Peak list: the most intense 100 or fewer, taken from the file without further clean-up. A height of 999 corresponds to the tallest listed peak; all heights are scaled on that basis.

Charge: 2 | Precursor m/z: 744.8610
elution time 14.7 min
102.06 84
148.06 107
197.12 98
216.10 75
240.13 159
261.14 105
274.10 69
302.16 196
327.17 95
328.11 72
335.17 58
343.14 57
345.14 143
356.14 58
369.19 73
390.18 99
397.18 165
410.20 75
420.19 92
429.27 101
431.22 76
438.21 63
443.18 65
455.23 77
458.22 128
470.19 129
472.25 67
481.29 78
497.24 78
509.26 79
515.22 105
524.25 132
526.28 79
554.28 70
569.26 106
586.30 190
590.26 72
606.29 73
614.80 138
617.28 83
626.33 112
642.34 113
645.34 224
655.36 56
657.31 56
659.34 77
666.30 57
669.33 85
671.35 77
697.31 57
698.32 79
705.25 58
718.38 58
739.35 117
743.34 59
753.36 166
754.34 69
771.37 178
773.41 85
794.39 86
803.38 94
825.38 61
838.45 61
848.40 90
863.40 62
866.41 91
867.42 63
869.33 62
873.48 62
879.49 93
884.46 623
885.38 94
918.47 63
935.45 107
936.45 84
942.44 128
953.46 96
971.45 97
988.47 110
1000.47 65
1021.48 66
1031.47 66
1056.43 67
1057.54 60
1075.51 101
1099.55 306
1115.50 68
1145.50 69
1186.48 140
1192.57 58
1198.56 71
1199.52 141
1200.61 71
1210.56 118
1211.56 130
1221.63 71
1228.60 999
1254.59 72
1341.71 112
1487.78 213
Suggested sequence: (pyro)-QKSQSTQISQELE
Reliability: fairly confident
Other possibilities: -
Mods: cyclisation to pyroglutamate on the N-terminus
Theoretical neutral mass: 1487.7104 Da
Precursor mass error: -2.0 ppm
Explained intensity: 43%
Bonds covered: 9 of 12
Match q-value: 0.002
From protein: Low affinity immunoglobulin epsilon Fc receptor (FCER2, P06734)
Organism: Homo sapiens
Measured neutral mass: 1487.707 Da
Order not shown by the fragments: Q1-K2, S5-Q7
Peak labels:
imm E 102.06
y1 148.06
b2 240.13
y2 261.14
b3 327.17
int(SQE) 345.14
y3 390.18
b4-NH3 438.21
b4 455.23
int(ISQE) 458.22
b5-H2O 524.25
b11-NH3^2 606.29
b11^2 614.80
b12^2 671.35
y6 718.38
b7-H2O 753.36
b7-NH3 754.34
b7 771.37
b8-H2O 866.41
b8-H2O+i 867.42
b8 884.46
b9-H2O 953.46
b9 971.45
b10 1099.55
y10-NH3 1145.50
a11 1200.61
b11-H2O 1210.56
b11-NH3 1211.56
b11 1228.60
b12 1341.71

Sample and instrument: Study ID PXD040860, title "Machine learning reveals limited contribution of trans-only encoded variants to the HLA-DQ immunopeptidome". Species: Homo sapiens. Experimental condition: run type: fraction series; strain: IHW09093; material: HLA-homozygous B lymphoblastoid cells; medium: RPMI with 15% fetal bovine serum and sodium pyruvate; extract: HLA-DQ-bound peptides (SPVL3 antibody affinity eluate); fraction: RP-HPLC fraction 18. The analysis was done without digesting the sample with a protease. The mass spectrometer was TripleTOF 5600.